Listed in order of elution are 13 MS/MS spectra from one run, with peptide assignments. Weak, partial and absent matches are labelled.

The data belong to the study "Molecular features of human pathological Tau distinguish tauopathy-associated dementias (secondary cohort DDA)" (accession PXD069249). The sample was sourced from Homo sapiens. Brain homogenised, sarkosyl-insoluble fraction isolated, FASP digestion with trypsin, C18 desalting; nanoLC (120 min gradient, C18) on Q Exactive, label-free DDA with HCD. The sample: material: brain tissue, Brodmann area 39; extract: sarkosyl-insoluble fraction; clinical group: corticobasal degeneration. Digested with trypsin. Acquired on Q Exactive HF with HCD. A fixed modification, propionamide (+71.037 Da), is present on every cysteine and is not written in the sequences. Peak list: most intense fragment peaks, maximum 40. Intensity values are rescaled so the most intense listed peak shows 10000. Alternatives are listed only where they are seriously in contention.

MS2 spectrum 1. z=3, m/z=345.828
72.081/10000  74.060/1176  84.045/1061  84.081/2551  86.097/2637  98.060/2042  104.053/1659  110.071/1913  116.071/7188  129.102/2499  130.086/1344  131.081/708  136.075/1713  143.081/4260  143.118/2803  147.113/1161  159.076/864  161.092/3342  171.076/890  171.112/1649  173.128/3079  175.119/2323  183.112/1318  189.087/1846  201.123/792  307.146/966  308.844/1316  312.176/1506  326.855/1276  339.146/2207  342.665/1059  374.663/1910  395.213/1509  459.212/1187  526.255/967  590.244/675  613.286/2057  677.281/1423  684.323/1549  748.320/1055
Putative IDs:
  STVASMM[+15.9949]HR	firm, 98%
Theoretical neutral mass: 1034.4637 Da
Bond coverage: 6 of 8
Labelled peaks: 72.081 immonium V | 161.092 a2 | 175.119 y1 | 339.146 y5++ | 613.286 y5-CH4SO | 110.071 immonium H | 374.663 y6++ | 189.087 b2 | 104.053 immonium M | 684.323 y6-CH4SO | 395.213 y3-CH4SO | 312.176 y2 | 677.281 y5 | 459.212 y3 | 74.060 immonium T | 342.665 y6-CH4SO++ | 748.320 y6 | 526.255 y4-CH4SO | 307.146 y5-CH4SO++ | 171.076 b2-H2O

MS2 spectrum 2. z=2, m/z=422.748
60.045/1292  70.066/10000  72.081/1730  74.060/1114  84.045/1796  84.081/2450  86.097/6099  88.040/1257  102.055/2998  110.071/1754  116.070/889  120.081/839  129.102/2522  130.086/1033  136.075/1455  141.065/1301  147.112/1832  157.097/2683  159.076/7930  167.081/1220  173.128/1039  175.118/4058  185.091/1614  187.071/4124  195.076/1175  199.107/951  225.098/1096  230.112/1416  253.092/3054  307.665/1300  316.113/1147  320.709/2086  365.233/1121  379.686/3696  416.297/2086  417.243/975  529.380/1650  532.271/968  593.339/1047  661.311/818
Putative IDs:
  DAEILRK	speculative, 35%
  DAEKILR	speculative, 30%
Labelled peaks for the first candidate: 159.076 a2 | 86.097 immonium L/I | 187.071 b2 | 102.055 immonium E | 129.102 y1-H2O | 84.081 immonium K-NH3 | 320.709 y5-H2O++ | 416.297 y3 | 147.112 y1 | 84.045 immonium E-H2O | 529.380 y4 | 88.040 a1 | 316.113 b3 | 365.233 y6++ | 130.086 y1-NH3

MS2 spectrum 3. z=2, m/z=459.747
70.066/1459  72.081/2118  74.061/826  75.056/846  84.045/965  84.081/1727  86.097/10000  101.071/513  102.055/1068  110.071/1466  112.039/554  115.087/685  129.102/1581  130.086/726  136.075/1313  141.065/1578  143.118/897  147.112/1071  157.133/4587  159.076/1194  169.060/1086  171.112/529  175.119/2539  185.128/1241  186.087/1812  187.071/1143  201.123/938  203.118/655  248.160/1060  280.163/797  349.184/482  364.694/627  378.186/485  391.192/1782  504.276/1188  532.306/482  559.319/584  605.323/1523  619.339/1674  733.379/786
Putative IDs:
  ADISGNITK	firm, 99%
Theoretical neutral mass: 917.4818 Da
Bond coverage: 5 of 8
Labelled peaks: 86.097 immonium L/I | 84.081 immonium K-NH3 | 619.339 y6 | 129.102 y1-H2O | 159.076 a2 | 187.071 b2 | 169.060 b2-H2O | 147.112 y1 | 248.160 y2 | 74.061 immonium T | 130.086 y1-NH3 | 532.306 y5

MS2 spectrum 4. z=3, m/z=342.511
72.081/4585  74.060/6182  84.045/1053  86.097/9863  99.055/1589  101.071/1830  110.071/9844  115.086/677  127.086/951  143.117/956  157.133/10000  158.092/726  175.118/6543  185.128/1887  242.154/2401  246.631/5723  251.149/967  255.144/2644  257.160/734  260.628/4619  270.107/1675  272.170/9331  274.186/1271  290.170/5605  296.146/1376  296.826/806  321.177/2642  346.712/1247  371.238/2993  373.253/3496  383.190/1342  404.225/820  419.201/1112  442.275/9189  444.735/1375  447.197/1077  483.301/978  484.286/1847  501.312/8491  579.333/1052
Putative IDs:
  M[+15.9949]ADLHAVPR	firm, 99%
Theoretical neutral mass: 1024.5124 Da
Bond coverage: 7 of 8
Labelled peaks: 86.097 immonium L/I | 110.071 immonium H | 272.170 y2 | 442.275 y4 | 175.118 y1 | 290.170 y5++ | 72.081 immonium V | 371.238 y3 | 255.144 y2-NH3 | 321.177 p-CH4SO+++ | 270.107 b3-CH4SO | 383.190 b4-CH4SO | 346.712 y6++ | 579.333 y5 | 251.149 internal-LH | 404.225 y7++ | 158.092 y1-NH3

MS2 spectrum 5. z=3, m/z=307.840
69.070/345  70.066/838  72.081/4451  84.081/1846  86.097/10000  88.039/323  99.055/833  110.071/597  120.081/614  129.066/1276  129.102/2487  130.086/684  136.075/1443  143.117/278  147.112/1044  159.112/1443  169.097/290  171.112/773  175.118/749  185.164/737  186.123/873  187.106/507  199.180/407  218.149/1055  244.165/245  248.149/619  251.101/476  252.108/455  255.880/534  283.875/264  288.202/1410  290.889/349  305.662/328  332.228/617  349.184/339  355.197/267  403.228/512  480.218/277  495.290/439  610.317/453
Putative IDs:
  SKIPYDAK	good, 85%
Theoretical neutral mass: 920.4967 Da
Bond coverage: 2 of 7
Labelled peaks: 86.097 immonium L/I | 129.102 y1-H2O | 84.081 immonium K-NH3 | 136.075 immonium Y | 218.149 y2 | 147.112 y1 | 70.066 immonium P | 130.086 y1-NH3 | 88.039 immonium D

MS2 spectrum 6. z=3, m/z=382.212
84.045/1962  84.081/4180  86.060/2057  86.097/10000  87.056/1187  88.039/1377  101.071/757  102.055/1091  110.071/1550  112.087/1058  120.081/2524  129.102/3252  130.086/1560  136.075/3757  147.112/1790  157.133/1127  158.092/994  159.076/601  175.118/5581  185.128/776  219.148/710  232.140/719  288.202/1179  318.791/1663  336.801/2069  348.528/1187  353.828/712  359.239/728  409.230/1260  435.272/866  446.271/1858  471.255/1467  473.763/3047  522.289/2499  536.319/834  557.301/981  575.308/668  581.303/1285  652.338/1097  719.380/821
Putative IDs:
  TPARPFGSVGR	firm, 99%
Theoretical neutral mass: 1143.6149 Da
Bond coverage: 5 of 10
Labelled peaks: 175.118 y1 | 473.763 y9++ | 120.081 immonium F | 522.289 y10++ | 348.528 y10+++ | 112.087 immonium R-NH3 | 158.092 y1-NH3 | 719.380 y7 | 232.140 y2

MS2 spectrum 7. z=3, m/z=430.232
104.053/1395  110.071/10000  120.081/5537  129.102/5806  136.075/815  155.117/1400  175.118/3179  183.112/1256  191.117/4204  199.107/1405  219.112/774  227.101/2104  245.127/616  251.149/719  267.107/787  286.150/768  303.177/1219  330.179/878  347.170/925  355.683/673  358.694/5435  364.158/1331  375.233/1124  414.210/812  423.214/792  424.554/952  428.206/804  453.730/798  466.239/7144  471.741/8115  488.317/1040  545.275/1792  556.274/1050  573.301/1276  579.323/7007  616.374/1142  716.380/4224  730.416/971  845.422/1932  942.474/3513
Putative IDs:
  KAFPEHLYQR	firm, 99%
Theoretical neutral mass: 1287.6724 Da
Bond coverage: 8 of 9
Labelled peaks: 110.071 immonium H | 471.741 y7++ | 466.239 y3 | 579.323 y4 | 120.081 immonium F | 358.694 y5++ | 716.380 y5 | 191.117 internal-AF-CO | 942.474 y7 | 175.118 y1 | 227.101 internal-PE | 845.422 y6 | 545.275 y8++ | 199.107 internal-PE-CO | 364.158 internal-PEH | 573.301 b5 | 183.112 b2-NH3 | 303.177 y2 | 556.274 b5-NH3 | 424.554 p-NH3+++ | 347.170 b6-NH3++ | 330.179 b3-NH3 | 136.075 immonium Y | 414.210 y6-H2O++ | 423.214 y6++ | 267.107 internal-EH | 219.112 internal-AF | 286.150 y2-NH3 | 251.149 internal-HL | 355.683 b6++ | 245.127 internal-FP

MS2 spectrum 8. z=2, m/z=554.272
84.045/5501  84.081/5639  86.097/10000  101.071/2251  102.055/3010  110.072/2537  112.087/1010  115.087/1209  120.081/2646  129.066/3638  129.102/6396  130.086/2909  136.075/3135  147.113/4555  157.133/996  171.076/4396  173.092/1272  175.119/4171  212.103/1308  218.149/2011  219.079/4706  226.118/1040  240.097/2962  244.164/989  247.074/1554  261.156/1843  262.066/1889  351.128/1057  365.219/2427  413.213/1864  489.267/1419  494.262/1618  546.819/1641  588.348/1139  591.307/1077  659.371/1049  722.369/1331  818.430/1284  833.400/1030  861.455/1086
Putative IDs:
  DMTTGIVENK	good, 95%
Theoretical neutral mass: 1106.5278 Da
Bond coverage: 5 of 9
Labelled peaks: 86.097 immonium L/I | 129.102 y1-H2O | 84.081 immonium K-NH3 | 84.045 immonium E-H2O | 219.079 a2 | 147.113 y1 | 102.055 immonium E | 130.086 y1-NH3 | 261.156 y2 | 247.074 b2 | 489.267 y4 | 659.371 y6

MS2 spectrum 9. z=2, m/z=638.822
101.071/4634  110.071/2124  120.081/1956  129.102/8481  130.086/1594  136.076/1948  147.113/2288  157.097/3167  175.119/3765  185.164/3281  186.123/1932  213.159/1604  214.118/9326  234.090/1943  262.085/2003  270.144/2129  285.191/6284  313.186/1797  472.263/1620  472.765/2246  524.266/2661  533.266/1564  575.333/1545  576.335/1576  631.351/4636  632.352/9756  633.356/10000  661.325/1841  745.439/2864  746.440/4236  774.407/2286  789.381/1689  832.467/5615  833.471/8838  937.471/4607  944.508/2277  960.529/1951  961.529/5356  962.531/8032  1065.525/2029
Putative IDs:
  SCLLHQFTEK	good, 90%
Theoretical neutral mass: 1275.6282 Da
Bond coverage: 4 of 9
Labelled peaks: 129.102 y1-H2O | 101.071 immonium Q | 524.266 y4 | 147.113 y1 | 110.071 immonium H | 262.085 b2 | 120.081 immonium F | 234.090 a2 | 789.381 y6 | 130.086 y1-NH3
Probable co-eluting peptide: VLQYLQQETR, 2+, precursor 639.35. Ions: 175.119 y1 | 213.159 b2 | 533.266 y4 | 661.325 y5 | 774.407 y6 | 937.471 y7 | 1065.525 y8

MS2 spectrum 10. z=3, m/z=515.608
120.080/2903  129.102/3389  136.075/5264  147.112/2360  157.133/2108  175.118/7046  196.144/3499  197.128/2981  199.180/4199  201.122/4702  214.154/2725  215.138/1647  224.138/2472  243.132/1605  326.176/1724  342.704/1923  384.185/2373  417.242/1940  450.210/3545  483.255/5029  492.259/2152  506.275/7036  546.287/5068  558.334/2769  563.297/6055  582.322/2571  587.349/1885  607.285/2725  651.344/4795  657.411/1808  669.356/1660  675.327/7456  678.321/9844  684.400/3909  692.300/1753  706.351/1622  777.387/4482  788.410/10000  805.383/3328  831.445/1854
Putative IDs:
  VPTANVSVVDLTCR	firm, 99%
Theoretical neutral mass: 1543.8028 Da
Bond coverage: 9 of 13
Labelled peaks: 678.321 y5 | 175.118 y1 | 563.297 y4 | 483.255 b5 | 651.344 b7-H2O | 777.387 y6 | 450.210 y3 | 197.128 b2 | 582.322 b6 | 384.185 internal-PTAN | 669.356 b7

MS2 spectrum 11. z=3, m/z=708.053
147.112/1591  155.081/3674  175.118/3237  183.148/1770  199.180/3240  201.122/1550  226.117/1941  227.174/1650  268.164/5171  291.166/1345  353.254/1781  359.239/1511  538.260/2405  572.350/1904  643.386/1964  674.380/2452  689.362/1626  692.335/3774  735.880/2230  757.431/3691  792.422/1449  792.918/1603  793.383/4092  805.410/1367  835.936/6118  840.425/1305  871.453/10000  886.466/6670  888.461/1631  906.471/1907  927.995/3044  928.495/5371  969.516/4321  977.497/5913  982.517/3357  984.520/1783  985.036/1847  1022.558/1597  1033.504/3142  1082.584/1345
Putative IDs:
  GPLLASLSGSTRPPPIEASSGK	good, 90%
Theoretical neutral mass: 2121.1430 Da
Bond coverage: 10 of 21
Labelled peaks: 871.453 y18++ | 835.936 y17++ | 928.495 y19++ iso1 | 268.164 b3 | 155.081 b2 | 982.517 y10 | 927.995 y19++ | 735.880 y15++ | 984.520 b11 | 792.918 y16++ iso1 | 147.112 y1 | 792.422 y16++ | 291.166 y3

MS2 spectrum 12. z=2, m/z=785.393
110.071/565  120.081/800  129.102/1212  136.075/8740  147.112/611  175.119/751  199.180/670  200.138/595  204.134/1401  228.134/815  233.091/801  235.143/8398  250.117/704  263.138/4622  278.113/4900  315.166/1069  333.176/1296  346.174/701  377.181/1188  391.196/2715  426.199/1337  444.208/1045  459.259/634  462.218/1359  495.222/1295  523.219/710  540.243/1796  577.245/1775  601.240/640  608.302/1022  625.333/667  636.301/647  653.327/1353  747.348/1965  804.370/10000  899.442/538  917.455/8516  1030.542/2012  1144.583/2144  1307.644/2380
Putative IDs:
  YVLIQMLWDNM[+15.9949]K	good, 85%
  YVLIQM[+15.9949]LWDNMK	speculative, 5%
Theoretical neutral mass: 1568.7731 Da
Bond coverage: 3 of 11
Labelled peaks for the first candidate: 804.370 y6-H2O | 136.075 immonium Y | 235.143 a2 | 263.138 b2 | 1307.644 y10 | 1144.583 b9-H2O | 1030.542 b8-NH3 | 129.102 y1-H2O | 523.219 y4 | 147.112 y1

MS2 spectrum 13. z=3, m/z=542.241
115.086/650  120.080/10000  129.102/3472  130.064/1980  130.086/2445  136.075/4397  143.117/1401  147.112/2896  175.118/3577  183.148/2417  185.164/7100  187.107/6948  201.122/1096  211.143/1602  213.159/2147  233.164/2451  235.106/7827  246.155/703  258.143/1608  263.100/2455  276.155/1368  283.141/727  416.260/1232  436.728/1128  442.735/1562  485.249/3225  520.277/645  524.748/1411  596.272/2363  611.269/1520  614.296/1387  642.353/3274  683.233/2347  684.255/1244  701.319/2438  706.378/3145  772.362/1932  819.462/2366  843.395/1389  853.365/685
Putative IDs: no reliable match